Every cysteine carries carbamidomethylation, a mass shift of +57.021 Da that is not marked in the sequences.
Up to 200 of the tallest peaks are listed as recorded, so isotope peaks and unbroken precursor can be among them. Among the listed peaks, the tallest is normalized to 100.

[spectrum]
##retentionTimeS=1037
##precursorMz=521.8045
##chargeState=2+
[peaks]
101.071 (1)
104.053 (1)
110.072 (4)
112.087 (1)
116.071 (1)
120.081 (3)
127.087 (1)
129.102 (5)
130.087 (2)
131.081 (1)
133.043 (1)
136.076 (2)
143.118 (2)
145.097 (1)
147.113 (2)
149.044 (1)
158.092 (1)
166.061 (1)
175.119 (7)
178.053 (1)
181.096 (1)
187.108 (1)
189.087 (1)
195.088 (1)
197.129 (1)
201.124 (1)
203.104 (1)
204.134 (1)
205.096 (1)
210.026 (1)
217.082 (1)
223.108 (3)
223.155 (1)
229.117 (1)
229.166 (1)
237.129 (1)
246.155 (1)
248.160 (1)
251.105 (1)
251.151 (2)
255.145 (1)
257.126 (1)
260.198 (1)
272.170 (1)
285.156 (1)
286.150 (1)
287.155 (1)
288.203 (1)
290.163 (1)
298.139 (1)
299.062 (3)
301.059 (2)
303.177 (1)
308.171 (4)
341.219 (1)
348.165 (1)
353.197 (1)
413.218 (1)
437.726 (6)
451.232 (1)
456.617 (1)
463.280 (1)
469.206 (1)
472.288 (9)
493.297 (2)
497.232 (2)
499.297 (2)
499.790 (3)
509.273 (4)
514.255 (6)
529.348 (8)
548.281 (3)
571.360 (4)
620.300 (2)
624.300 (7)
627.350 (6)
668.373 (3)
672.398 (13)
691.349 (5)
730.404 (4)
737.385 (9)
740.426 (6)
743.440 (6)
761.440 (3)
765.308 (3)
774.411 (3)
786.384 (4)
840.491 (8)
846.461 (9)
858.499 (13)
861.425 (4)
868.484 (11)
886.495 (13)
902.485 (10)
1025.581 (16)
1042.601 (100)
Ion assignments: Q immonium (101.071); R-NH3 immonium (112.087); y1-NH3 (158.092); y1 (175.119); y2-NH3 (286.150); y2 (303.177); b4-NH3 (497.232); b4 (514.255); y4 (529.348); b5 (627.350); b6 (740.426); a7 (840.491); b7 (868.484); y7 (886.495); precursor (1042.601)
Top candidate: RIEDLIQR (0.95)
PTMs: none
Calculated monoisotopic mass: 1041.5931 Da
Matched intensity: 45%
Bond coverage: 5 of 7
Protein match: Cullin family profile domain-containing protein (CHLRE_17g734400v5, A0A2K3CR94)
Order not shown by the fragments: I2-D4

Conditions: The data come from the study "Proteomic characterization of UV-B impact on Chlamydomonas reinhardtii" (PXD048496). Sampled organism(s): Chlamydomonas reinhardtii. The sample: material: cells, membrane-enriched pellet; treatment: UV-B; time: 16 h; medium: High Salt Medium. Digest: trypsin. Measured on Q Exactive HF.